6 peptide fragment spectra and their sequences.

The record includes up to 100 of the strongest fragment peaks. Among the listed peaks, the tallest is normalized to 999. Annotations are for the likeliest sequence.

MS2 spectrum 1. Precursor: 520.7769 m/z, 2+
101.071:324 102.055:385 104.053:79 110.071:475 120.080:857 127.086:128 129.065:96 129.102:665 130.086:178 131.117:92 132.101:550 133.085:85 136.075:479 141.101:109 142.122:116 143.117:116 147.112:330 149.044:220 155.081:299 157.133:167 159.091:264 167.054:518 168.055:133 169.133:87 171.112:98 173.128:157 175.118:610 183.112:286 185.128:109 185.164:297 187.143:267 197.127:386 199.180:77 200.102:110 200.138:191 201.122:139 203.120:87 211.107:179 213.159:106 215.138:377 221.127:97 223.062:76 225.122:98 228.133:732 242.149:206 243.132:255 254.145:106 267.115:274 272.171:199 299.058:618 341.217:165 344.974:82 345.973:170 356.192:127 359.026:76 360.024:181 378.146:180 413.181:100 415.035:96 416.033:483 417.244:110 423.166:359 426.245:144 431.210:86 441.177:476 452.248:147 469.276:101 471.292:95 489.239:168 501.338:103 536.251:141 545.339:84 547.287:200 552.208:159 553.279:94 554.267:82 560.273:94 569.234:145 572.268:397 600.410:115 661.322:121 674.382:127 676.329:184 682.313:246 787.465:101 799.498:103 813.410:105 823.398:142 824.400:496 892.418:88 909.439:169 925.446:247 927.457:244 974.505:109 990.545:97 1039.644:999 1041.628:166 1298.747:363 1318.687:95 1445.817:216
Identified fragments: 101.071 (imm. Q) | 143.117 (a2) | 171.112 (b2) | 175.118 (y1) | 200.138 (a3) | 228.133 (b3) | 341.217 (b4) | 452.248 (b5-NH3) | 469.276 (b5) | 554.267 (y5-H2O) | 572.268 (y5) | 813.410 (y7) | 909.439 (y9-H2O) | 927.457 (y9)
Proposed sequence: LGGLQPGQDR
Probability: 99%
Calculated mass: 1039.5411 Da; Intensity explained: 16%

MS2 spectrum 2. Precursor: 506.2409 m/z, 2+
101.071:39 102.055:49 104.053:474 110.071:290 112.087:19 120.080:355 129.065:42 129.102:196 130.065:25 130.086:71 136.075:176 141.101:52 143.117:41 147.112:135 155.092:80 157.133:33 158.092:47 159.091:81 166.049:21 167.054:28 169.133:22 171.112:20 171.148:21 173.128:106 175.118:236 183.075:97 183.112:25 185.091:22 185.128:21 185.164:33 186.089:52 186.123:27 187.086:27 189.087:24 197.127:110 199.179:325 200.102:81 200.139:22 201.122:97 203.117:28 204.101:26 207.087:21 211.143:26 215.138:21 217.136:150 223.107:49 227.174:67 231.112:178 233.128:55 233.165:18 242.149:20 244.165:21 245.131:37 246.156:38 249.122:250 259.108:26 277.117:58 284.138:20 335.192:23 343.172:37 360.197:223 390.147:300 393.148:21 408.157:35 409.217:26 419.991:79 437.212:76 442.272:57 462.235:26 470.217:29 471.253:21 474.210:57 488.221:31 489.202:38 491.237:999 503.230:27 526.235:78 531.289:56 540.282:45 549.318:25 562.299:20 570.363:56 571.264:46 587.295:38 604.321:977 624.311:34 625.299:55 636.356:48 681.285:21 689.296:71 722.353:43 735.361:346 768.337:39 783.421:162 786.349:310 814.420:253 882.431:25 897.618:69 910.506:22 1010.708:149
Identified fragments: 102.055 (a1) | 104.053 (imm. M) | 112.087 (imm. R-NH3) | 120.080 (imm. F) | 158.092 (y1-NH3) | 175.118 (y1) | 186.089 (internal-NA) | 217.136 (internal-ML-CO) | 245.131 (internal-ML) | 246.156 (y2) | 249.122 (a2) | 259.108 (b2-H2O) | 277.117 (b2) | 343.172 (y3-NH3) | 360.197 (y3) | 390.147 (b3-H2O) | 408.157 (b3) | 474.210 (y4-NH3) | 491.237 (y4) | 503.230 (b4-H2O) | 587.295 (y5-NH3) | 604.321 (y5) | 735.361 (y6) | 882.431 (y7)
Proposed sequence: EFMLMNAR
Probability: 99%
Calculated mass: 1010.4678 Da; Intensity explained: 49%

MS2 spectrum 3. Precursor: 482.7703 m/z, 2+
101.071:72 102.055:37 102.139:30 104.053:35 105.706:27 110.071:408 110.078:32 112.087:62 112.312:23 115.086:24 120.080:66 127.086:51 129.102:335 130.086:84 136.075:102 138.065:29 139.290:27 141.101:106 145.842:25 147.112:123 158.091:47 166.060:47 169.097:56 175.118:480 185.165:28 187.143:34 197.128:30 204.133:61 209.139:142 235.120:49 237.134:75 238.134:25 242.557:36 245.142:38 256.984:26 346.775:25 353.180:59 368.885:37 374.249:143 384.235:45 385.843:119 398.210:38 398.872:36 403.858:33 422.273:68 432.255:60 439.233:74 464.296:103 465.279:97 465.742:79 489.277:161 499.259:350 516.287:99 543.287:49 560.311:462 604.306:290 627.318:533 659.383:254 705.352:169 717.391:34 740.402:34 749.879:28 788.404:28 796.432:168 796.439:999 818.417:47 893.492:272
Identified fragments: 101.071 (imm. Q) | 110.071 (imm. H) | 112.087 (imm. R-NH3) | 141.101 (a2) | 158.091 (y1-NH3) | 169.097 (b2) | 175.118 (y1) | 209.139 (internal-HV-CO) | 235.120 (internal-PH) | 237.134 (internal-HV) | 432.255 (y4) | 543.287 (y5-NH3) | 560.311 (y5) | 659.383 (y6) | 796.439 (y7) | 893.492 (y8)
Proposed sequence: APHVQASVR
Probability: 99%
Calculated mass: 963.5250 Da; Intensity explained: 46%

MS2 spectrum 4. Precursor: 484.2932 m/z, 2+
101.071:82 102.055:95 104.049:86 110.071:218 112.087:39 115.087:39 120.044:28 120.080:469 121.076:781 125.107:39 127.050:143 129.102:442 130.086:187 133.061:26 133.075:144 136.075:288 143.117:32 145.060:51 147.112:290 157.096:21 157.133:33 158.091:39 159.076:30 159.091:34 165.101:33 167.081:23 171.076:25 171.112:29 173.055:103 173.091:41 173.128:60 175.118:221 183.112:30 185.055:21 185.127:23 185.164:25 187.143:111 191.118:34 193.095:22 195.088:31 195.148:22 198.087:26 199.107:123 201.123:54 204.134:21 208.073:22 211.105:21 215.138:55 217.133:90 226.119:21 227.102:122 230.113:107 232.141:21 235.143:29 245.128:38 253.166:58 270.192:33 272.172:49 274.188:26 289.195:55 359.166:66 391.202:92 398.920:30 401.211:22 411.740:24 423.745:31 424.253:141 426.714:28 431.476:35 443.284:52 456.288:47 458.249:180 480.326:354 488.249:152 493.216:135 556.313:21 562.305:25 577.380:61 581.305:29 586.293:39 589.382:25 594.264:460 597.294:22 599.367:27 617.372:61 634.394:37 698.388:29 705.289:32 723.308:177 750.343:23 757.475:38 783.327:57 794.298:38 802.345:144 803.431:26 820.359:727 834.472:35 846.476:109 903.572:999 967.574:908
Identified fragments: 112.087 (imm. R-NH3) | 129.102 (y1-H2O) | 130.086 (y1-NH3) | 147.112 (y1) | 253.166 (b2-NH3) | 270.192 (b2) | 289.195 (b5^2+) | 391.202 (y3) | 424.253 (y4-CH4SO) | 480.326 (b4) | 488.249 (y4) | 577.380 (b5) | 634.394 (y6-CH4SO) | 698.388 (y6) | 757.475 (b7-CH4SO) | 967.574 (p)
Proposed sequence: IRPLPPM[Oxidation]K
Probability: 90%
Calculated mass: 966.5685 Da; Intensity explained: 26%

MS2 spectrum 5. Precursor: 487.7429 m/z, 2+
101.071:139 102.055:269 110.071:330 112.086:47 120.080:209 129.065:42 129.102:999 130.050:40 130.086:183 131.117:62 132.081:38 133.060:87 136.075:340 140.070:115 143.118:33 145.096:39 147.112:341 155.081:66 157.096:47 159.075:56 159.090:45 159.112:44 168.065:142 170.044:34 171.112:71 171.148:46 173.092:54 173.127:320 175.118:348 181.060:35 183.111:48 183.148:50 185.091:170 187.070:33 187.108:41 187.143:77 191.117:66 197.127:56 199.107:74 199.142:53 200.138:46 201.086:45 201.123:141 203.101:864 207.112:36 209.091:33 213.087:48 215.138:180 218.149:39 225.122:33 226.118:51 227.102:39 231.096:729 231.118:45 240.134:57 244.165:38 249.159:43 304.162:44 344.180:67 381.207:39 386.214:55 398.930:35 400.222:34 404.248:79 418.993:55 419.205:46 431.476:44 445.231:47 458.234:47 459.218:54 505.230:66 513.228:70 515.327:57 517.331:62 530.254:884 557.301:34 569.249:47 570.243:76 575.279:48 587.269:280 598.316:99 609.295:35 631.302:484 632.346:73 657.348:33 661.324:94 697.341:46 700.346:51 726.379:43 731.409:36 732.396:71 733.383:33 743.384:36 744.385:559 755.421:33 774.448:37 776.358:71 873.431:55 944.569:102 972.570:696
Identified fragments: 102.055 (imm. E) | 112.086 (imm. R-NH3) | 175.118 (y1) | 203.101 (a2) | 213.087 (b2-H2O) | 231.096 (b2) | 304.162 (y2) | 344.180 (b3) | 445.231 (b4) | 513.228 (y4-NH3) | 530.254 (y4) | 631.302 (y5) | 726.379 (y6-H2O) | 744.385 (y6) | 873.431 (y7)
Proposed sequence: TELTPEER
Probability: 99%
Calculated mass: 973.4716 Da; Intensity explained: 36%

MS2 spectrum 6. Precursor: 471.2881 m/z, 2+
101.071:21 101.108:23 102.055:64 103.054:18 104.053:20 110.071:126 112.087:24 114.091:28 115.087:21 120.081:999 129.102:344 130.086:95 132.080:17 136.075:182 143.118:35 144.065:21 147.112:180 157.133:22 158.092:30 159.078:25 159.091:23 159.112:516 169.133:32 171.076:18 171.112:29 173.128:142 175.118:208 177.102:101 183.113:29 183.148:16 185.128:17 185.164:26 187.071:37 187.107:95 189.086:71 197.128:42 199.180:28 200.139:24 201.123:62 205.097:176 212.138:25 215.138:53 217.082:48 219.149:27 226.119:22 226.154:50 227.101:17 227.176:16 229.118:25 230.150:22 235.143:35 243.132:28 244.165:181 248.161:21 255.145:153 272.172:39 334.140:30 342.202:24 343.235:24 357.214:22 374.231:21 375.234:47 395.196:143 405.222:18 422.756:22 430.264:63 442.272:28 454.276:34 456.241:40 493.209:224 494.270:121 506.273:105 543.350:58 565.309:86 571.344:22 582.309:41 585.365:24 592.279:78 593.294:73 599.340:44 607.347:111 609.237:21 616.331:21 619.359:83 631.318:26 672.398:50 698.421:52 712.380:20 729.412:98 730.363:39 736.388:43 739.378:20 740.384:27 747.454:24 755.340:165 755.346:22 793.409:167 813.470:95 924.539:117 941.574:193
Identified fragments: 101.108 (a1) | 102.055 (imm. E) | 129.102 (y1-H2O) | 130.086 (y1-NH3) | 147.112 (y1) | 226.119 (b2-H2O) | 226.154 (y2-H2O) | 227.101 (b2-NH3) | 244.165 (y2) | 343.235 (y3) | 357.214 (b3) | 571.344 (a5) | 582.309 (b5-NH3) | 585.365 (y5) | 599.340 (b5) | 698.421 (b6) | 813.470 (y7) | 941.574 (p)
Proposed sequence: KDLLEVPK
Probability: 90%
Calculated mass: 940.5593 Da; Intensity explained: 20%

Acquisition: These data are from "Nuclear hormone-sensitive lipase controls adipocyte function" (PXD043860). Source organism: Homo sapiens. Enzyme: trypsin. The mass spectrometer used for acquisition was Q Exactive. Fragment m/z values are singly charged equivalents where a charge could be assigned, and as recorded otherwise.